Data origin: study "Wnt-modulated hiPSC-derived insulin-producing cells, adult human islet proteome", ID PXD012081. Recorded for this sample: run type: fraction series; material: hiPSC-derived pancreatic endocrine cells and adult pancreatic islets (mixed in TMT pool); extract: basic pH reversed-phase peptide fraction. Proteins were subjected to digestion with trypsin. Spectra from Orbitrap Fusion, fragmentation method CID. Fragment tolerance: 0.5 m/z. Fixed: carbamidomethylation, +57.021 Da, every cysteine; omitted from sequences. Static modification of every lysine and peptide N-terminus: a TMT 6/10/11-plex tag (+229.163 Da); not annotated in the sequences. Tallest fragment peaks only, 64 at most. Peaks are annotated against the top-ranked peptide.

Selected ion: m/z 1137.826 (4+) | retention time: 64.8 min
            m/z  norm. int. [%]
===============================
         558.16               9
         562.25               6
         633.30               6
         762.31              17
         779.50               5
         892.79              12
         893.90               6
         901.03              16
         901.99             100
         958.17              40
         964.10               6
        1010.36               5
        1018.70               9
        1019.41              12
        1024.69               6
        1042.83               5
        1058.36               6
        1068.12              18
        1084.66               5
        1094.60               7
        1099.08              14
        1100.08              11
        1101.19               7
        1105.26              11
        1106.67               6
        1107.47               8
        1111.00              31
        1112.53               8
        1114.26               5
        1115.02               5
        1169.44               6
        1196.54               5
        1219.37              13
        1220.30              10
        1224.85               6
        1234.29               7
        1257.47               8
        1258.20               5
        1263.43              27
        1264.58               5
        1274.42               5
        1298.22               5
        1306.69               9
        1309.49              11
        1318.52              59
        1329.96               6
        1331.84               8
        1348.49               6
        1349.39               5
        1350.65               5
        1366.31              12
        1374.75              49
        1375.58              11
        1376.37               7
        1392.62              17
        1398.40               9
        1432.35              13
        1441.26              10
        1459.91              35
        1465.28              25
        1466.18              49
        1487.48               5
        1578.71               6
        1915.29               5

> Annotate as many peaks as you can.
558.16 = b3; 562.25 = y3; 633.30 = y4; 762.31 = y5; 958.17 = b13²⁺; 1106.67 = b16²⁺; 1111.00 = y25-H2O³⁺ or b24³⁺; 1114.26 = y9-H2O; 1219.37 = y10; 1220.30 = y10 iso1; 1274.42 = y29³⁺; 1348.49 = y11; 1349.39 = y11 iso1; 1578.71 = y13

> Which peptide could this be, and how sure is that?
QAEVANQETKEDLPAENGETKTEESPASDEAGEK, 0.99

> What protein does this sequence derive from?
Non-histone chromosomal protein HMG-14 (HMGN1, P05114), residues 62 to 95.